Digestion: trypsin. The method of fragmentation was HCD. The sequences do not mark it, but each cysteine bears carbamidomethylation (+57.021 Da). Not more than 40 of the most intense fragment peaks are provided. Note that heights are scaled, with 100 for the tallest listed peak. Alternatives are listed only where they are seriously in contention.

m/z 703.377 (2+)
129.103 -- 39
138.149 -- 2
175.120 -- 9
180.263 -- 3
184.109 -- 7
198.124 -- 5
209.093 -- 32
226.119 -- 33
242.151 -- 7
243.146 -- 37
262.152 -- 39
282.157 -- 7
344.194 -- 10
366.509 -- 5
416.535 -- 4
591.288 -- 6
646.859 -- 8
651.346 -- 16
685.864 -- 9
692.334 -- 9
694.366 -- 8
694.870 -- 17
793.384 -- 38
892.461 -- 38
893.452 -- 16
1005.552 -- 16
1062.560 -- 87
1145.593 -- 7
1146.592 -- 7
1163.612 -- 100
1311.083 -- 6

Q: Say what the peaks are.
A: 175.120 = y1, 591.288 = y4, 692.334 = y5, 793.384 = y6, 892.461 = y7, 1005.552 = y8, 1062.560 = y9, 1163.612 = y10, 243.146 = b2, 344.194 = b3, 1145.593 = y10-18, 1146.592 = y10-17, 226.119 = b2-17, 694.366 = p-18^2, 694.870 = p-17^2

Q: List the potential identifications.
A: NKTGLVTTTWER
Assignment confidence: high

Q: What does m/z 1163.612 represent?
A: The identity of the m/z 1163.612 peak is y10: the last 10 residues (TGLVTTTWER), charge 1+.

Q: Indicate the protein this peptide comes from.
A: DCC-interacting protein 13-beta (APPL2, Q8NEU8), residues 288 to 299.